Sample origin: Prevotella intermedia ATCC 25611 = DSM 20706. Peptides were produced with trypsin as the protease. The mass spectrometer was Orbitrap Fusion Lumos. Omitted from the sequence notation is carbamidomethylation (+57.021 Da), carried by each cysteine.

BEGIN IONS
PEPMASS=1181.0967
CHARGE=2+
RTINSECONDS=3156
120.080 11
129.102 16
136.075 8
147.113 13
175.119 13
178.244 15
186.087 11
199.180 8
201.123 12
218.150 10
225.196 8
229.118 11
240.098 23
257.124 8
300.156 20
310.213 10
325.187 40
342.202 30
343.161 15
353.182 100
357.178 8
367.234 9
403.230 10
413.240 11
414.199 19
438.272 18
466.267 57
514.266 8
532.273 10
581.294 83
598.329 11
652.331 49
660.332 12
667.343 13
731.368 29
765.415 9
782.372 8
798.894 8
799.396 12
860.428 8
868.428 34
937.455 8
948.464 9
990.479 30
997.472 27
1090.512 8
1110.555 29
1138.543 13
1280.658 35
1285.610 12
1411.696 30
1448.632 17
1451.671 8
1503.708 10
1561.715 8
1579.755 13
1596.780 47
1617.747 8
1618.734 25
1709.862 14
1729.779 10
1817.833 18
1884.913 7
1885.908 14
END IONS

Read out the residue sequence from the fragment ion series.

The precursor's neutral mass is 2360.179 Da, given m/z 1181.0967 and charge 2+.

y-ion series, C-terminus onward, starting at 19.018 (water plus a proton):
y1 147.113: +128.095 = K
y2 218.150: +71.037 = A
y4 403.230: +185.080 = a gap consistent with A + N, or G + Q
y5 532.273: +129.043 = E
y6 660.332: +128.059 = Q
y7 731.368: +71.036 = A
y8 868.428: +137.060 = H
y9 997.472: +129.044 = E
y10 1110.555: +113.083 = L/I
y12 1280.658: +170.103 = a gap consistent with A + V, or G + L/I
y13 1411.696: +131.038 = M
y15 1596.780: +185.084 = a gap consistent with A + N, or G + Q
y16 1709.862: +113.082 = L/I
From the end of the y ladder to the whole peptide (MH+): 651.32 = an unread stretch

b ions in order from the N-terminus, measured from a proton (1.007):
b ion 240.098: +239.091 = an unread stretch
b ion 353.182: +113.084 = L/I
b ion 466.267: +113.085 = L/I
b ion 581.294: +115.027 = D
b ion 652.331: +71.037 = A
b ion 765.415: +113.084 = L/I

Result: <239.091>LLDAL<185.084>M<170.103>LEHAQE<185.080>AK, incomplete where a mass is shown. L = Leu or Ile.

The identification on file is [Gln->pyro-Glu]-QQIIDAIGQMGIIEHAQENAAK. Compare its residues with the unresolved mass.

239.091: [Gln->pyro-Glu]-QQ, 239.091 by calculation
185.084: GQ, 185.080 by calculation
170.103: GI, 170.106 by calculation
185.080: NA, 185.080 by calculation
The whole peptide comes to 2360.179 Da, against 2360.179 measured.

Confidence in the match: 99%
Annotation:
| m/z | ion |
|---|---|
| 147.11 | y1 |
| 218.15 | y2 |
| 403.23 | y4 |
| 532.27 | y5 |
| 660.33 | y6 |
| 731.37 | y7 |
| 868.43 | y8 |
| 997.47 | y9 |
| 1110.56 | y10 |
| 1280.66 | y12 |
| 1411.70 | y13 |
| 1596.78 | y15 |
| 798.89 | y15++ |
| 1709.86 | y16 |
| 948.46 | y18++ |
| 240.10 | b2 |
| 353.18 | b3 |
| 466.27 | b4 |
| 581.29 | b5 |
| 652.33 | b6 |
| 765.42 | b7 |
| 129.10 | y1-H2O |
| 201.12 | y2-NH3 |
| 514.27 | y5-H2O |
| 1579.76 | y15-NH3 |
| 325.19 | a3 |
| 438.27 | a4 |
| 186.09 | internal GQ |
| 229.12 | internal ID |
| 257.12 | internal NAA |
| 300.16 | internal IDA |
| 342.20 | internal IID |
| 357.18 | internal DAIG |
| 413.24 | internal IIDA |
| 799.40 | y15++ 13C |
Probable co-eluting peptide: SGVM[Oxidation]SPGLNFAFGAIDDSYIER (2+, m/z 1181.55): y1 175.12, y5 667.34, y6 782.37, y10 1138.54, y11 1285.61, y13 1503.71, y14 1617.75, y17 1884.91